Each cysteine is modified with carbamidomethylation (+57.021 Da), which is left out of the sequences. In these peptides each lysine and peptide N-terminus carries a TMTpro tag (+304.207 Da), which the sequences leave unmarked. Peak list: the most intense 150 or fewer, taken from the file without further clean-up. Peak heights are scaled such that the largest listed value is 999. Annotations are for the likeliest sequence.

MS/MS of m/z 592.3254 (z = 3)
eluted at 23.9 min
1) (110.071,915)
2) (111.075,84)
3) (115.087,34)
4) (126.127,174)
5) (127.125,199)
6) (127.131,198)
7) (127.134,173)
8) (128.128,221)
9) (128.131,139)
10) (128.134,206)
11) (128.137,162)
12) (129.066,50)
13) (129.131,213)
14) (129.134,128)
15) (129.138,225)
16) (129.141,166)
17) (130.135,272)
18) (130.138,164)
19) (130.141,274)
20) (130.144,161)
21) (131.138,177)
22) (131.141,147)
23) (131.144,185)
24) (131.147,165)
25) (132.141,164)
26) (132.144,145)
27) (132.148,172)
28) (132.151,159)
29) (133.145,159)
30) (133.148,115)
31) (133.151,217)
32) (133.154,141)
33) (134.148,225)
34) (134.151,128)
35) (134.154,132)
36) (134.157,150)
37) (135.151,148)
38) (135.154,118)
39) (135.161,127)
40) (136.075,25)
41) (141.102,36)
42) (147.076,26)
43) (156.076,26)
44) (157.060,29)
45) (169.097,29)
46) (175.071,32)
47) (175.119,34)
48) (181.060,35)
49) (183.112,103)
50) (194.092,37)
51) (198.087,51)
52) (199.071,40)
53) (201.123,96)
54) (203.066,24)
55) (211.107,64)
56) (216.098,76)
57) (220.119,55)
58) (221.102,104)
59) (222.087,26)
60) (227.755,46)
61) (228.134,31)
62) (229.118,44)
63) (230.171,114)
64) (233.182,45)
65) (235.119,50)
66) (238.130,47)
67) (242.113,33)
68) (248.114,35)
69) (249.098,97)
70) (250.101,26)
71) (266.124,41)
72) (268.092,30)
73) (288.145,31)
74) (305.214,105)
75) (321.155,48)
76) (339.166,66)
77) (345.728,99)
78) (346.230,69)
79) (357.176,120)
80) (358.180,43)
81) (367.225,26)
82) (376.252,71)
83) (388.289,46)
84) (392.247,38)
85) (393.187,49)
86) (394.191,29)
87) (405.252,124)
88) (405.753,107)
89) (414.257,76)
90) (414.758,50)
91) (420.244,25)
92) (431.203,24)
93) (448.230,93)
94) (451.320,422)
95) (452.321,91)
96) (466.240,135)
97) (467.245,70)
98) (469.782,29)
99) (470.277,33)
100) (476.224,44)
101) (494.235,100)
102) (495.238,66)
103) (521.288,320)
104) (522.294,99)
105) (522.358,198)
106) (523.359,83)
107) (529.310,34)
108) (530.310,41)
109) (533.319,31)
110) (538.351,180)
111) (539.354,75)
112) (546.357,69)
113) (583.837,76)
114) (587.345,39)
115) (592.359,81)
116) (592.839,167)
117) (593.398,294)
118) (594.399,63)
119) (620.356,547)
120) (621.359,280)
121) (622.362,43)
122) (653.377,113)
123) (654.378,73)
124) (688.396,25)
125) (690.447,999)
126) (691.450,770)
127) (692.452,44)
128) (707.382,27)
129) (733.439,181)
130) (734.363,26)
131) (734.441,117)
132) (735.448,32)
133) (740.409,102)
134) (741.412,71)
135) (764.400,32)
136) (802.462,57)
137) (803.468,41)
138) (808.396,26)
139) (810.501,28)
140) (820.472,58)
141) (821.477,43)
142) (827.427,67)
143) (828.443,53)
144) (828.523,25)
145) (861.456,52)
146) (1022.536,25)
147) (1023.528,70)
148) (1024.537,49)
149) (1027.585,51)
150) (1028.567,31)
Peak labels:
m/z 620.356: b3
m/z 451.320: y1
m/z 521.288: b2
m/z 621.359: b3 13C
m/z 130.141: reporter ion
m/z 130.135: reporter ion
m/z 129.138: reporter ion
m/z 134.148: reporter ion
m/z 128.128: reporter ion
m/z 133.151: reporter ion
m/z 129.131: reporter ion
m/z 128.134: reporter ion
m/z 127.125: reporter ion
m/z 127.131: reporter ion
m/z 131.144: reporter ion
m/z 733.439: b4
m/z 538.351: y2
m/z 131.138: reporter ion
m/z 126.127: reporter ion
m/z 127.134: reporter ion
m/z 132.148: reporter ion
m/z 129.141: reporter ion
m/z 131.147: reporter ion
m/z 130.138: reporter ion
m/z 132.141: reporter ion
m/z 128.137: reporter ion
m/z 130.144: reporter ion
m/z 133.145: reporter ion
m/z 132.151: reporter ion
m/z 134.157: reporter ion
m/z 135.151: reporter ion
m/z 131.141: reporter ion
m/z 132.144: reporter ion
m/z 133.154: reporter ion
m/z 128.131: reporter ion
m/z 134.154: reporter ion
m/z 129.134: reporter ion
m/z 134.151: reporter ion
m/z 135.161: reporter ion
m/z 135.154: reporter ion
m/z 734.441: b4 13C
m/z 133.148: reporter ion
m/z 653.377: y3
m/z 305.214: intact tag
m/z 740.409: y4
m/z 522.294: b2 13C
m/z 452.321: y1 13C
m/z 539.354: y2 13C
m/z 654.378: y3 13C
m/z 741.412: y4 13C
m/z 820.472: b5
m/z 802.462: b5-H2O
m/z 821.477: b5 13C
m/z 622.362: b3 13C2
m/z 803.468: b5-H2O 13C
m/z 392.247: b1
m/z 735.448: b4 13C2
Top candidate: SEVLSQSSDSK
Probability: 0.99
Chemical formula: C62[13C]14H129N15[15N]4O28; Calculated mass: 1773.9606 Da; Explained intensity: 54%; Bonds covered: 9 of 10; Stretches of unproven order: Q6-S7

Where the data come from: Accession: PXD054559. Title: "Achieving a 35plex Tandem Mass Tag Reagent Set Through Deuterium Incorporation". The origin of the sample is Homo sapiens. The sample: material: cells. Digestion enzyme: trypsin. These are HCD spectra.